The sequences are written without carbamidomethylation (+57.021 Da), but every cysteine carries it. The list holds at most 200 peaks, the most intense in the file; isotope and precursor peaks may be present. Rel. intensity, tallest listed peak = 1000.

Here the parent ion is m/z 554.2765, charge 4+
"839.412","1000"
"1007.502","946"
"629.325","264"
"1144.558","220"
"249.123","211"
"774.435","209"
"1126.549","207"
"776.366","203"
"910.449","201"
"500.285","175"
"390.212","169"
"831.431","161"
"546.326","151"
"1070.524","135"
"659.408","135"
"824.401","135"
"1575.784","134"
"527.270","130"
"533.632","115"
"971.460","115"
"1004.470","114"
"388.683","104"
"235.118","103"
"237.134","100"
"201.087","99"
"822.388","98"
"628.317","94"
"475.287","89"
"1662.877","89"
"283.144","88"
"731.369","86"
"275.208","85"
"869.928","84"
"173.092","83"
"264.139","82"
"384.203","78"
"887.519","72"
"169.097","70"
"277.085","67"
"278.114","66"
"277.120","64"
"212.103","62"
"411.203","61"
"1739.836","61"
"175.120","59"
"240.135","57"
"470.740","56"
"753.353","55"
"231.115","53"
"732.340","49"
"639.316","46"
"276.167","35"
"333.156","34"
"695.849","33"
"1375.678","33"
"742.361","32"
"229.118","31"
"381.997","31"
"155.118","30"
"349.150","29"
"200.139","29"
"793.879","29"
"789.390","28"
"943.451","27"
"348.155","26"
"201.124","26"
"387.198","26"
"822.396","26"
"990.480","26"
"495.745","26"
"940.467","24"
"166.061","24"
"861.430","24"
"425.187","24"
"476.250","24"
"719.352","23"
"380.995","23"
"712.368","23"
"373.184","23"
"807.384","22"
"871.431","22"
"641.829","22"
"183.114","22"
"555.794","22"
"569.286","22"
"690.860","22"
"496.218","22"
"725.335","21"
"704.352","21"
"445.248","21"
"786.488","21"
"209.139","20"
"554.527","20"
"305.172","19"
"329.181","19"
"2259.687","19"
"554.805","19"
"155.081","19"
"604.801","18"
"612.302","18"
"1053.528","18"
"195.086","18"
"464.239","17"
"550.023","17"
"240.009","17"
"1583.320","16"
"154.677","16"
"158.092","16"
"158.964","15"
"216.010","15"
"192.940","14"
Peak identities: y1-NH3 (158.092), int. PA (169.097), int. AE-CO (173.092), y1 (175.120), b2-NH3 (183.114), b2 (200.139), int. AE (201.087), int. VH-CO (209.139), int. PN (212.103), int. HP (235.118), int. VH (237.134), int. EF-CO (249.123), y4++ (264.139), y2 (276.167), int. EF (277.120), int. YN (278.114), b3 (329.181), int. NAF (333.156), int. AEF (348.155), int. YNA (349.150), y3-NH3 (373.184), int. FVH (384.203), y3 (390.212), y7-H2O++ (411.203), y12+++ (464.239), b4 (476.250), y9-NH3++ (495.745), int. FYNA (496.218), y4 (527.270), precursor-NH3++++ (550.023), y5 (628.317), b5 (639.316), y12++ (695.849), y6-NH3 (725.335), y13++ (731.369), y6 (742.361), b6 (753.353), b14++ (793.879), y7-NH3 (822.388), b7 (824.401), y7 (839.412), y15++ (869.928), y8 (910.449), y16++ (943.451), b8 (971.460), y9-NH3 (990.480), y9 (1007.502), b9 (1070.524), y10-H2O (1126.549), y10 (1144.558), b12 (1375.678), y14 (1575.784)
Best match: KAEFYNAFVHPAPNTHNTR (almost certain)
Modifications: none
Monoisotopic mass: 2213.0766 Da
Precursor error: +0.1 ppm
Intensity explained: 63%
Source protein: Isotrichodermin C-15 hydroxylase (BJF96_g6858, A0A2J8ET62)
Protein positions: 102-120
Taxon: Verticillium dahliae
Observed mass: 2213.077 Da
Order not fixed by the main ion series: K1-A2

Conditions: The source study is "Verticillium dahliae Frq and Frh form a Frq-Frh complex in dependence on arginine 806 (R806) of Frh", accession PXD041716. Organism of origin: Verticillium dahliae JR2. Sample conditions: strain: JR2; material: mycelium; medium: simulated xylem medium; time: 2 days; extract: GFP pull-down eluate. The protease here was trypsin. The measurements were made on Q Exactive HF. These are deconvoluted peaks, so an ion of higher charge, the precursor included, can appear at its 1+ m/z.